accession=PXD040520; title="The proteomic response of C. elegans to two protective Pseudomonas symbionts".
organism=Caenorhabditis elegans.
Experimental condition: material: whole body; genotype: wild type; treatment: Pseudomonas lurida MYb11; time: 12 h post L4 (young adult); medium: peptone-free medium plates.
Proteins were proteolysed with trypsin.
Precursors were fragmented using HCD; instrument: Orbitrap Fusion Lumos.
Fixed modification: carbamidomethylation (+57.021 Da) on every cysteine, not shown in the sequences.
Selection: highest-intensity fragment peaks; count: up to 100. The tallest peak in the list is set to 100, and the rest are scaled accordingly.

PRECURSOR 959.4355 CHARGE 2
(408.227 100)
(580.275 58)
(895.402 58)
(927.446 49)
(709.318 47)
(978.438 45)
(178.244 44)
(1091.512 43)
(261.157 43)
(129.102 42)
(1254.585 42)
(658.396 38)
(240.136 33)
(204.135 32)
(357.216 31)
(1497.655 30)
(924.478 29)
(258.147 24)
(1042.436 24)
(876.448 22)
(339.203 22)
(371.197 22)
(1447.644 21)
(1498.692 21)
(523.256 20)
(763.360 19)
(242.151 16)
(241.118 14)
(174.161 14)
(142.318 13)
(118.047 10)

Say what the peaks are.
129.102: y1-H2O, 204.135: y2, 240.136: b2-H2O, 241.118: b2-NH3, 258.147: b2, 261.157: y3, 339.203: b3-H2O, 357.216: b3, 408.227: y4, 523.256: y5, 580.275: y6, 709.318: y7, 763.360: b6, 876.448: b7, 895.402: y8, 927.446: precursor-CH4SO^2, 978.438: y9-CH4SO, 1042.436: y9, 1254.585: y11-CH4SO, 1447.644: y12

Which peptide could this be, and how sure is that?
KEVNEYLM[+15.9949]WEGDFGGK - 99%